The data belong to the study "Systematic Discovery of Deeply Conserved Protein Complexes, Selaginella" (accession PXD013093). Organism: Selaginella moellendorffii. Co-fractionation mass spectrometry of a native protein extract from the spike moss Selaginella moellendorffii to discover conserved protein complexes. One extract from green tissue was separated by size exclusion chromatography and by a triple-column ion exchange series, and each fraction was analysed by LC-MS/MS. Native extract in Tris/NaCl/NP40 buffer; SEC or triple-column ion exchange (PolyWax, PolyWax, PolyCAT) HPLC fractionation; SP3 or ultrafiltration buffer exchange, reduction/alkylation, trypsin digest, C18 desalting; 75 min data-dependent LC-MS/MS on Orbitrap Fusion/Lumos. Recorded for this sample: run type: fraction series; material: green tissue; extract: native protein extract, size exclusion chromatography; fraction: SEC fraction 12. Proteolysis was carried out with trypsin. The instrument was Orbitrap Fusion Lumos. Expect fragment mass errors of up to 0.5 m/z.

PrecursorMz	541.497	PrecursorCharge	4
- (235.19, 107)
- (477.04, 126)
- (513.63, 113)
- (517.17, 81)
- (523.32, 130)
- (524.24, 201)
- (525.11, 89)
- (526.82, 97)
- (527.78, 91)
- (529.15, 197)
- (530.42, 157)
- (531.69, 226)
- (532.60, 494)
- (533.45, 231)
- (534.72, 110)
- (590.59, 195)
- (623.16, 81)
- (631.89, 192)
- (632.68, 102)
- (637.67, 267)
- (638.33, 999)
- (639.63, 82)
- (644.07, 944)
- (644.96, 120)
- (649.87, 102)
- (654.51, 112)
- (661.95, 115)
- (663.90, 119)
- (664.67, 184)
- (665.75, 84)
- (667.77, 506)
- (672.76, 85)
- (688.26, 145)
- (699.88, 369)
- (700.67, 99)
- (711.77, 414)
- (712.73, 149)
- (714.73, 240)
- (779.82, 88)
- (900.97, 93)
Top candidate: YAEDQETFFKDYAEAHAK
Probability correct: 0.90
Alternatives: n/a
Modified residues: none | Chemical formula: C98H135N23O33 | Explained intensity: 28% | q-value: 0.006 | Precursor neutral mass: 2161.959 Da | Residues the ladder does not order: E3-E6, K10-D11, Y12-K18
What each peak is: 644.07 [y(16)+++] | 667.77 [y(17)+++] | 714.73 [y(12)++] | 590.59 [y(10)++] | 688.26 [b(11)++] | 663.90 [y(11)++] | 235.19 [b(2)+] | 517.17 [y(9)++]